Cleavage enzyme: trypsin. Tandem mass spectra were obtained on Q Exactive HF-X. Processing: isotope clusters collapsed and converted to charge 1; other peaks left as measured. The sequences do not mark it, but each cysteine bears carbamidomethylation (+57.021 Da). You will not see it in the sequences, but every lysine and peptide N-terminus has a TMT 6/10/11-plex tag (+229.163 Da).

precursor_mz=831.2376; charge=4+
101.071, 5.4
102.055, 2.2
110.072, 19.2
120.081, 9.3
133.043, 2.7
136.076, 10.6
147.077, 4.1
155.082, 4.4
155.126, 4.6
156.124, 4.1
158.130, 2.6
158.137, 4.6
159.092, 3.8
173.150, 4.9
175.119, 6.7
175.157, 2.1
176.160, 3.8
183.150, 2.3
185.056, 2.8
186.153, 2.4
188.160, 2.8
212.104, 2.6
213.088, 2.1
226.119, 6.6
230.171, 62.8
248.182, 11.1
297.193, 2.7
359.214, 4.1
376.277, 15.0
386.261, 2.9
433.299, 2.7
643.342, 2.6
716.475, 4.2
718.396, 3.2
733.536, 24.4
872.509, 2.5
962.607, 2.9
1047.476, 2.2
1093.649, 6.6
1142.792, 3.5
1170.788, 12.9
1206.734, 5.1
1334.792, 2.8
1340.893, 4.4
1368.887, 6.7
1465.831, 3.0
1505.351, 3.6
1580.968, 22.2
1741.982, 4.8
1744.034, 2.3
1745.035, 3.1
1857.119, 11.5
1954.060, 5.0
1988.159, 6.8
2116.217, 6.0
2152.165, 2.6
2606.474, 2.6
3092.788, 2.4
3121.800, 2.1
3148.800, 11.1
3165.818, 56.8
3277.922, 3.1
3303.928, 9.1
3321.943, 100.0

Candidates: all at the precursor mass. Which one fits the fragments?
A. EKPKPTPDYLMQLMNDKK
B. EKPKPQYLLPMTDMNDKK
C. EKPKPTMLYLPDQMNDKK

Candidate A. The number of matched b and y ions is 20 for A, 9 for B and 11 for C.

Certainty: almost certain
Ions assigned: 101.07 -> imm(Q), 102.06 -> imm(E), 136.08 -> imm(Y), 230.17 -> cleaved tag, 359.21 -> b_1, 376.28 -> y_1, 716.48 -> b_2, 733.54 -> y_2, 962.61 -> y_4, 1093.65 -> y_5, 1142.79 -> a_4, 1170.79 -> b_4, 1206.73 -> y_6, 1334.79 -> y_7, 1340.89 -> a_6, 1368.89 -> b_6, 1465.83 -> y_8, 1580.97 -> b_8, 1741.98 -> y_10, 1744.03 -> b_9, 1745.04 -> b_9 isotope, 1857.12 -> b_10, 1954.06 -> y_12, 1988.16 -> b_11, 2116.22 -> b_12, 2152.17 -> y_14, 2606.47 -> y_16, 3321.94 -> parent